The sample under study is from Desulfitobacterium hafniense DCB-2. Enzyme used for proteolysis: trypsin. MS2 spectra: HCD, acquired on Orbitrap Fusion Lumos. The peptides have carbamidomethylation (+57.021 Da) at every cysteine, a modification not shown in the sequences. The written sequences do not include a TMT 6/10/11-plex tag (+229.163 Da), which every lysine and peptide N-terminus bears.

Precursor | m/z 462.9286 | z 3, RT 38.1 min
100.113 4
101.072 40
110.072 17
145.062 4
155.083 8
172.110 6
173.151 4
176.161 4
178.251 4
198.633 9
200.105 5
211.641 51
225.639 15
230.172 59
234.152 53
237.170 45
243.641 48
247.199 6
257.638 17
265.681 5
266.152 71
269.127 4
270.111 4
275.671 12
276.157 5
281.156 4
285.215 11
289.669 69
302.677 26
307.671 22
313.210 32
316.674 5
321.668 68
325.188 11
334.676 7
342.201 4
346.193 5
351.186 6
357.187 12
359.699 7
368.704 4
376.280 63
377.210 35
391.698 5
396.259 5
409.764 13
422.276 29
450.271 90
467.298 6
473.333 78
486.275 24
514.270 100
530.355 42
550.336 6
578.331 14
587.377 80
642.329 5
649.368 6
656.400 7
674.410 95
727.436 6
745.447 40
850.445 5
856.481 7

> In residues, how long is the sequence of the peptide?
Its length is 9 residues.

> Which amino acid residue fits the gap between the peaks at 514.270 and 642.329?
The separation is 128.059, consistent with glutamine (Q) at residue mass 128.059.

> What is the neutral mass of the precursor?
First m/z − 1.00728, then × 3: 1385.764 Da.

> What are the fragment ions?
* 376.28 = y1
* 473.33 = y2
* 237.17 = y2^2+
* 530.36 = y3
* 265.68 = y3^2+
* 587.38 = y4
* 674.41 = y5
* 745.45 = y6
* 377.21 = b1
* 514.27 = b2
* 257.64 = b2^2+
* 642.33 = b3
* 321.67 = b3^2+
* 357.19 = b4^2+
* 656.40 = y5-18
* 727.44 = y6-18
* 856.48 = y7-17
* 450.27 = b2-64
* 578.33 = b3-64
* 649.37 = b4-64
* 391.70 = b5-18^2+
* 850.45 = b7-64
* 486.28 = a2
* 145.06 = int. SG
* 155.08 = int. GP
* 172.11 = int. QA-28
* 200.11 = int. QA
* 101.07 = imm(Q)
* 110.07 = imm(H)
* 230.17 = cleaved tag

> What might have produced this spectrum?
M(ox)HQASGGPK (prob. 99%)

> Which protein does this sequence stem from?
Radical SAM domain protein (Dhaf_1782, B8FQD8), residues 369 to 377.

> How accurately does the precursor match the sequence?
Since the calculated m/z is 462.9236, the error works out to +10.7 ppm.

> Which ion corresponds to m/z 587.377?
The ion observed at m/z 587.377 is y4. It represents the last 4 residues (GGPK), charge 1+.